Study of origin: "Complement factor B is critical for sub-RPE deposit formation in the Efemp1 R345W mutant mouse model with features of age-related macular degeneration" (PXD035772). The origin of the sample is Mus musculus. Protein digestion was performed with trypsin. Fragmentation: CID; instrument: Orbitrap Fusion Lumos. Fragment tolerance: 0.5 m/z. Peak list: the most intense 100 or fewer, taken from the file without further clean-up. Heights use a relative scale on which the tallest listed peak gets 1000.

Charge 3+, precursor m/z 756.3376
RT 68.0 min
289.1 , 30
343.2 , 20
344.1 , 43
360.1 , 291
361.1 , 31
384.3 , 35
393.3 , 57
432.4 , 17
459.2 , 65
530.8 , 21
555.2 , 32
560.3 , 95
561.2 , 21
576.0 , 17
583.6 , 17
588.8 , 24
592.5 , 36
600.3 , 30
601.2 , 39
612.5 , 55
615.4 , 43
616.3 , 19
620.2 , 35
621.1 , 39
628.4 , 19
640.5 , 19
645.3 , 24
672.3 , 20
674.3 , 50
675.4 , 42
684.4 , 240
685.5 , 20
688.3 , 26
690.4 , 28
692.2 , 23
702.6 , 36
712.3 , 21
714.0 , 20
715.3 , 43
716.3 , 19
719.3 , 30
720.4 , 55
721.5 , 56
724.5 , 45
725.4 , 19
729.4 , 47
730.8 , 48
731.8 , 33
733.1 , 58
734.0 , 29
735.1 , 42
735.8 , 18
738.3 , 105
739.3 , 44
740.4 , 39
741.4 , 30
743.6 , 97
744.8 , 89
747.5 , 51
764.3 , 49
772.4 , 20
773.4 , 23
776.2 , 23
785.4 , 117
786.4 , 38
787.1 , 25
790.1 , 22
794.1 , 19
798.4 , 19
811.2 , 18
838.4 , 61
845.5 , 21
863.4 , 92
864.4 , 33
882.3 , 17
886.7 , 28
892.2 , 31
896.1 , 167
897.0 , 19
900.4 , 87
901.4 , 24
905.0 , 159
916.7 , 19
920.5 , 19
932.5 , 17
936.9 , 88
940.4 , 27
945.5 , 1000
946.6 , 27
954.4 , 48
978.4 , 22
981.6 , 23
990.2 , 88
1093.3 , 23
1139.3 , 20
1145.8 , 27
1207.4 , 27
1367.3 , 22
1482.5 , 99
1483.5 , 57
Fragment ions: y2 (289.1), y3 (360.1), y4 (459.2), y5 (560.3), y6 (688.3), y7 (785.4), y8 (900.4), y9^2+ (530.8), y11^2+ (645.3), b1 (344.1), b3 (601.2), b4 (764.3), b5 (863.4), b6 (978.4), b7 (1093.3), b8 (1207.4), b9^2+ (684.4), b10 (1482.5), b15^2+ (990.2), b13-H2O^2+ (896.1), b14-H2O^2+ (945.5), y13-H2O^2+ or y13-NH3^2+ (743.6), b13^2+ or y15-H2O^2+ (905.0), y3 13C (361.1), y5 13C (561.2), y7 13C (786.4), b5 13C (864.4), y8 13C (901.4), b10 13C (1483.5)
Leading candidate: (tmt)-NPC(cam)YVDDNC(cam)DPQTVANR [99%]
Modified residues: a TMT 6/10/11-plex tag on the N-terminus, carbamidomethylation on C3 and carbamidomethylation on C9 | Molecular formula: C89[13C]4H144N27[15N]O34S2 | Theoretical neutral mass: 2265.9946 Da | Precursor error: -1.6 ppm | Cleavages seen: 14 of 16 | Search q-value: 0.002